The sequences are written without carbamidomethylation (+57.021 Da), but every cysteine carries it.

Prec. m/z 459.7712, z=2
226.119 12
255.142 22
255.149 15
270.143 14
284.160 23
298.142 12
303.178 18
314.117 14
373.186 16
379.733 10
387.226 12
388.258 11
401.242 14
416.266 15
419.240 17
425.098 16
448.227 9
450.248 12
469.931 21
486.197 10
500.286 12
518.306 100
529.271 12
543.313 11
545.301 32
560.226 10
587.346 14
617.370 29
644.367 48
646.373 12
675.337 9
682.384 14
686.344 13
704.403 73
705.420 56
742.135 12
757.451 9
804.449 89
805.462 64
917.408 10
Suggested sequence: ITSVVFPR (prob. 90%)
Chemical formula: C43H71N11O11 | Mass error: -6.1 ppm | Share of listed intensity explained: 38% | Cleavages seen: 5 of 7 | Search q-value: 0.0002 | Neutral mass: 917.528 Da | Stretches of unproven order: F6-R8
Interpreted peaks:
226.119 12 unassigned
255.142 22 y2-NH3
255.149 15 unassigned
270.143 14 unassigned
284.160 23 b3-H2O
298.142 12 unassigned
303.178 18 unassigned
314.117 14 unassigned
373.186 16 unassigned
379.733 10 unassigned
387.226 12 internal-TSVV
388.258 11 unassigned
401.242 14 b4
416.266 15 unassigned
419.240 17 y3
425.098 16 unassigned
448.227 9 unassigned
450.248 12 unassigned
469.931 21 unassigned
486.197 10 unassigned
500.286 12 unassigned
518.306 100 y4
529.271 12 unassigned
543.313 11 unassigned
545.301 32 unassigned
560.226 10 unassigned
587.346 14 unassigned
617.370 29 y5
644.367 48 unassigned
646.373 12 unassigned
675.337 9 unassigned
682.384 14 unassigned
686.344 13 unassigned
704.403 73 y6
705.420 56 unassigned
742.135 12 unassigned
757.451 9 unassigned
804.449 89 unassigned
805.462 64 y7
917.408 10 unassigned

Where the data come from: Organism(s): Caulobacter vibrioides NA1000. Conditions of this sample: strain: NA1000; material: whole cells. The proteins had been digested by trypsin. The instrument in this experiment was timsTOF Pro.